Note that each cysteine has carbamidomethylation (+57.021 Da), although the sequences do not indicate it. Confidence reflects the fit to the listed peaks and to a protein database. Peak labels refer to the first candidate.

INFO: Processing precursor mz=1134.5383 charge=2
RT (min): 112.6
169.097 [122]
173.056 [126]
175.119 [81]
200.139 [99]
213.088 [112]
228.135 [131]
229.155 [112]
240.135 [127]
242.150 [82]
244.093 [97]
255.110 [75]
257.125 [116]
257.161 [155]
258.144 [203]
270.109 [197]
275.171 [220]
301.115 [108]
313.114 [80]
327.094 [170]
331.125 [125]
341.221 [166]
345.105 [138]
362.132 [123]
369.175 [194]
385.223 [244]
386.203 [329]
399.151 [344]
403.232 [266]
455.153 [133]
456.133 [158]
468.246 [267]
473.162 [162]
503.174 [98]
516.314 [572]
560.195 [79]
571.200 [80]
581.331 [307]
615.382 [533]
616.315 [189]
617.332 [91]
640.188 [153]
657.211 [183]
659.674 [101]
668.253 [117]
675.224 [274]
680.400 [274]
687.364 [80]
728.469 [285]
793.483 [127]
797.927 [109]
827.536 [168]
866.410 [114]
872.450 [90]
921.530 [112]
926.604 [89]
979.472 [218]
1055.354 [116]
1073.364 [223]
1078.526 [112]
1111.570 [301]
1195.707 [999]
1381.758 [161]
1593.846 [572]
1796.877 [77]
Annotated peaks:
275.171,y2
403.232,y3
516.314,y4
615.382,y5
728.469,y6
827.536,y7
926.604,y8
1195.707,y11
1381.758,y13
1593.846,y15
173.056,b2
345.105,b4
473.162,b5
560.195,b6
675.224,b7
1073.364,b11
257.161,y2-H2O
258.144,y2-NH3
385.223,y3-H2O
386.203,y3-NH3
327.094,b4-H2O
455.153,b5-H2O
456.133,b5-NH3
657.211,b7-H2O
1055.354,b11-H2O
213.088,internal DP
242.150,internal IQ
244.093,internal DQ
257.125,internal QQ
270.109,internal PDG
301.115,internal GDQ
313.114,internal DQS-H2O
331.125,internal DQS
341.221,internal VIQ
369.175,internal PGDV
399.151,internal PDGE
468.246,internal PGDVV
581.331,internal PGDVVI
Putative peptide: GDGDQSDPDGEPGDVVIVIQQK [very strong]
Modifications: none
Calculated monoisotopic mass: 2267.0553 Da
Precursor error: +3.0 ppm
Matched intensity: 73%
Backbone bonds with an ion: 14 of 21
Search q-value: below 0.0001
Species: Caenorhabditis elegans
Residues the ladder does not order: G1-D2, G3-D4, P8-D9, G10-E11, P12-D14, Q21-K22

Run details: The study covers Caenorhabditis elegans and Homo sapiens. The digest was prepared with trypsin. The spectra come from Q Exactive HF, and fragmentation was by HCD.